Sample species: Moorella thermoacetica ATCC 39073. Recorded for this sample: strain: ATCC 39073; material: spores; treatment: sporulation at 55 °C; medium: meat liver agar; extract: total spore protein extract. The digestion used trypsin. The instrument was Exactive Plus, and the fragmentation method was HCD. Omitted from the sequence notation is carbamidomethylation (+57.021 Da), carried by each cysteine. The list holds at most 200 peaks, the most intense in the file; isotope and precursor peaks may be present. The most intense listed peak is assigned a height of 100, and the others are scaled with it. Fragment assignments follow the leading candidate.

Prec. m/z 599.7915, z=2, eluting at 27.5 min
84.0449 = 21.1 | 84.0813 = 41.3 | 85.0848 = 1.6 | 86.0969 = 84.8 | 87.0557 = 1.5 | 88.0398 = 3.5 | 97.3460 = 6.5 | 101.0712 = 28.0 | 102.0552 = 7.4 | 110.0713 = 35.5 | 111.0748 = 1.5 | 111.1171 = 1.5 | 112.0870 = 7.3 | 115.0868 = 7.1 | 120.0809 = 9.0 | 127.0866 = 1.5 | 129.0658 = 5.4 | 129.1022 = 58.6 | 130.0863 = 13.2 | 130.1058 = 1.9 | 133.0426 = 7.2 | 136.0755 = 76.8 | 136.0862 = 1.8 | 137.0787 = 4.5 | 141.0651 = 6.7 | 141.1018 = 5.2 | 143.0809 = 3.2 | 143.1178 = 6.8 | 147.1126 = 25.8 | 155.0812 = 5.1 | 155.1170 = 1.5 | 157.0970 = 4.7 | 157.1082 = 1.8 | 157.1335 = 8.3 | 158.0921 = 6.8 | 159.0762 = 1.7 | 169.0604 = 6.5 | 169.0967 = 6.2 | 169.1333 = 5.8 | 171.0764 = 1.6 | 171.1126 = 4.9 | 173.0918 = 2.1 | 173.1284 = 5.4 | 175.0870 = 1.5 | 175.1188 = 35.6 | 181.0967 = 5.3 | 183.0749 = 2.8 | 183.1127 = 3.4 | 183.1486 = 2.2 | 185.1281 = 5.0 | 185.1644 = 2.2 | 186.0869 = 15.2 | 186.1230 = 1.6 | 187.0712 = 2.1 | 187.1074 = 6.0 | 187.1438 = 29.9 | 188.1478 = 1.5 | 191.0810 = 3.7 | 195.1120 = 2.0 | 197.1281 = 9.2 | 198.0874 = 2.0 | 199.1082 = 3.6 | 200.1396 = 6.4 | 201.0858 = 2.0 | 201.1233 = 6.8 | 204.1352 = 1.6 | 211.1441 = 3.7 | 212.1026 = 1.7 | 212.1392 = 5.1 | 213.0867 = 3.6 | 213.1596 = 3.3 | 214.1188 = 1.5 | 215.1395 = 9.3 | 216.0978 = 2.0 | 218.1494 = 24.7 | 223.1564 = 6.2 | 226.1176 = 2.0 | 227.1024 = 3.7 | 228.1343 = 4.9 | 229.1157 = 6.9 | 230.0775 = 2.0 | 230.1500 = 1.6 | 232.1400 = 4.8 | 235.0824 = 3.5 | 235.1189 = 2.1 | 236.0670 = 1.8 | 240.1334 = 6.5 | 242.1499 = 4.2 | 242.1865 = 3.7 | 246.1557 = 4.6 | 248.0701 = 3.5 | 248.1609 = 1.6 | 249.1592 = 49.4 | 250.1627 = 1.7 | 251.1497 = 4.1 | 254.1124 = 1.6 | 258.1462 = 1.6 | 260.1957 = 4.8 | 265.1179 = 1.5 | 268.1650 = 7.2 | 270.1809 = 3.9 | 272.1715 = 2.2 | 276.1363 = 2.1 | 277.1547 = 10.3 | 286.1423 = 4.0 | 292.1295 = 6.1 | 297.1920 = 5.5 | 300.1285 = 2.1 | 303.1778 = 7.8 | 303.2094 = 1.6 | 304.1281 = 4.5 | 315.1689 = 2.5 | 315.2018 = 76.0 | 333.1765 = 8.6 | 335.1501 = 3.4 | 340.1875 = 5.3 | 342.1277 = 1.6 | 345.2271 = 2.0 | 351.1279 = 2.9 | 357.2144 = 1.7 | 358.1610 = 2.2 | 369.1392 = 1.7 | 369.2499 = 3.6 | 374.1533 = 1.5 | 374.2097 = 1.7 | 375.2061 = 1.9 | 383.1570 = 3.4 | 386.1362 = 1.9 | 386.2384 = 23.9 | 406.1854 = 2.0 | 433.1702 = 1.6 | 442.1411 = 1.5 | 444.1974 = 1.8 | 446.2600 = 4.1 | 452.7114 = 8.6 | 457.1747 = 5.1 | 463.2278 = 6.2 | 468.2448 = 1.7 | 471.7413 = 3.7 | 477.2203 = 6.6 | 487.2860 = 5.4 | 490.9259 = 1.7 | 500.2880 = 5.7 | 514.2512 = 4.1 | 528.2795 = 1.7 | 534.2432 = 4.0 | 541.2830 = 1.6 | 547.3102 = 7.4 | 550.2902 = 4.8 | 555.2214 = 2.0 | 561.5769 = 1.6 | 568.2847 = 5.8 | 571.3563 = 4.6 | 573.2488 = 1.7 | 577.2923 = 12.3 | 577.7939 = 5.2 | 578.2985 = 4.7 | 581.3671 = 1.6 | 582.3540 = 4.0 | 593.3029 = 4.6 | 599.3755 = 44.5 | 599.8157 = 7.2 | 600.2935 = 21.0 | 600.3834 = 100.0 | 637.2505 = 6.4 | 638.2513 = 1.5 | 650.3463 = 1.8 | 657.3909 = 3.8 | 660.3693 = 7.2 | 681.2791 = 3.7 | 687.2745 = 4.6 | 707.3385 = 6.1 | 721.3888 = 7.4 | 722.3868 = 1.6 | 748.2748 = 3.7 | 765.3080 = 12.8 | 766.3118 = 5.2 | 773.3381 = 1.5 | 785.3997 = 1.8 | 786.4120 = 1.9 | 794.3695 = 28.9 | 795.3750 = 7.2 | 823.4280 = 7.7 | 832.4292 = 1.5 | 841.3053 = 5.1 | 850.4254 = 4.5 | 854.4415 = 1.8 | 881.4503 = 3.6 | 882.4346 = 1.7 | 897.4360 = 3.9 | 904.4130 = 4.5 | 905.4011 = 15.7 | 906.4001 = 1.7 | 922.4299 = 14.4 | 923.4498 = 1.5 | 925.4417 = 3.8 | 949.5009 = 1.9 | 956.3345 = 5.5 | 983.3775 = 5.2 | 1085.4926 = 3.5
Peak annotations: imm. L/I = 86.0969 | imm. Y = 136.0755 | y(1)-H2O = 129.1022 | a(2) = 249.1592 | imm. K-NH3 = 84.0813 | y(7) = 794.3695 | imm. Q = 101.0712 | y(1) = 147.1126 | y(2) = 218.1494 | imm. Q-NH3 = 84.0449 | y(8)-NH3 = 905.4011 | y(8) = 922.4299 | y(1)-NH3 = 130.0863 | b(2) = 277.1547 | y(8)-H2O 2+ = 452.7114 | y(3) = 333.1765 | y(5) = 547.3102 | imm. C(cam) = 133.0426 | y(7) isotope = 795.3750 | y(2)-NH3 = 201.1233 | y(2)-H2O = 200.1396 | y(6) = 707.3385 | y(8)-H2O = 904.4130 | imm. Y isotope = 137.0787 | y(4) = 446.2600 | y(9)-H2O 2+ = 534.2432 | imm. D = 88.0398 | y(9) = 1085.4926 | y(3)-H2O = 315.1689 | y(1)-H2O isotope = 130.1058 | y(8)-NH3 isotope = 906.4001 | a(2) isotope = 250.1627 | imm. K-NH3 isotope = 85.0848
Call: LYQSCTLDAK 0.99
Chemical formula: C51H83N13O18S
Monoisotopic mass: 1197.5700 Da
Mass error: -1.3 ppm
Backbone bonds with an ion: 9 of 9
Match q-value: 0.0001
Stretches of unproven order: none